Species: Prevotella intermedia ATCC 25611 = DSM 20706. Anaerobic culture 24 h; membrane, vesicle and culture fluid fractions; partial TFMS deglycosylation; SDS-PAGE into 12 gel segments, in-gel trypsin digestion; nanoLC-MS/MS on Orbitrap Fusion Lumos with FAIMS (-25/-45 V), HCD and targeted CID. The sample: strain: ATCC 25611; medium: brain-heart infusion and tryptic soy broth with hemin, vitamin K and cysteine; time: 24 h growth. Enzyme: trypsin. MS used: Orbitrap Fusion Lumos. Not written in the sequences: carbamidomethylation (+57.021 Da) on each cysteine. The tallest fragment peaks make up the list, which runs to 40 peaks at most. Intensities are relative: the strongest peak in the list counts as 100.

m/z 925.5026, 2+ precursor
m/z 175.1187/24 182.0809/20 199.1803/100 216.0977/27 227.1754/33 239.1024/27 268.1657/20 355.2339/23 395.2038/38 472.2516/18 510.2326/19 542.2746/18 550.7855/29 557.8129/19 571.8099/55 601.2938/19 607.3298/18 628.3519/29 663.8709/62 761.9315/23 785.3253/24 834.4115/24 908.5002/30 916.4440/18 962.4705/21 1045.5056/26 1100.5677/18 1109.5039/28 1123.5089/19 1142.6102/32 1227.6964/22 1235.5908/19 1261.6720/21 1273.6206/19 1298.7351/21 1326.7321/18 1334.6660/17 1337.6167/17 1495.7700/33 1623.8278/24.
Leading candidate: LIQSFYRPHLALTAGY
Match confidence: 99%
Runners-up: none
PTMs: none
Molecular formula: C88H132N22O22
Mass error: +1.1 ppm
Share of listed intensity explained: 54%
Bond coverage: 9 of 15
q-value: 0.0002
Observed mass: 1848.991 Da
Order not fixed by the main ion series: S4-F5, Y6-R7, P8-H9, L12-A14
Ions assigned: 182.08 -> y1, 239.10 -> y2, 1261.67 -> y11, 1495.77 -> y13, 1623.83 -> y14, 227.18 -> b2, 355.23 -> b3, 908.50 -> b7, 1142.61 -> b9, 571.81 -> b9++, 628.35 -> b10++, 1326.73 -> b11, 663.87 -> b11++, 761.93 -> b13-H2O++, 199.18 -> a2, 1298.74 -> a11, 216.10 -> int QS